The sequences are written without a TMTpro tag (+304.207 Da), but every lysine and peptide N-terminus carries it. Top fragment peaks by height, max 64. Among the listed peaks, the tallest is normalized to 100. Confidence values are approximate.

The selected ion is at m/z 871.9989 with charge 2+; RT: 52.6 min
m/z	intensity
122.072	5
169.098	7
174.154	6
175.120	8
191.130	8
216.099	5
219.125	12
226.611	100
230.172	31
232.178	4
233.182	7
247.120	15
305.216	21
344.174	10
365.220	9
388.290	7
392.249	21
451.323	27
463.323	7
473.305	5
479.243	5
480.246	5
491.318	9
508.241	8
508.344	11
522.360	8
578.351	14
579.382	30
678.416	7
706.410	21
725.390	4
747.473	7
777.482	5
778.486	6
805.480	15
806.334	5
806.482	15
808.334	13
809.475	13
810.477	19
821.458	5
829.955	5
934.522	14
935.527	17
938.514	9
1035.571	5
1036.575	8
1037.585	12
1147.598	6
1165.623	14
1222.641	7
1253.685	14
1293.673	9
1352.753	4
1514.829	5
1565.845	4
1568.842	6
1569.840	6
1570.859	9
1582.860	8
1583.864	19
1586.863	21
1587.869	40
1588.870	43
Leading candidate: SVSQVETEGAK
Est. probability: 99%
PTMs: only the fixed ones | Chemical formula: C62[13C]14H129N15[15N]4O26 | Theoretical neutral mass: 1741.9707 Da | Precursor error: +7.2 ppm | Bonds covered: 10 of 10 | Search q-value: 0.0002 | Organism: Mus musculus
Peak annotations:
tag ion 305.216
b1 392.249
y1 451.323
a2 463.323
b2-H2O 473.305
b2 491.318
y2 522.360
b3 578.351
y3 579.382
a4 678.416
b4 706.410
a5 777.482
b5 805.480
b5+i 806.482
y5 809.475
b6 934.522
b6+i 935.527
y6 938.514
b7 1035.571
y7 1037.585
b8-NH3 1147.598

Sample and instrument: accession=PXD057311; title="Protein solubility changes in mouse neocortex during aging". Species: Mus musculus. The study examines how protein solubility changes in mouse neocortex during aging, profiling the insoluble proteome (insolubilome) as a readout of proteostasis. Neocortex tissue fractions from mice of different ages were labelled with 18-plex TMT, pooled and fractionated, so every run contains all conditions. Conditions of this sample: run type: fraction series; material: neocortex; fraction: basic pH fraction 54. Proteins were proteolysed with trypsin. Instrument = Orbitrap Exploris 480; fragmentation = HCD.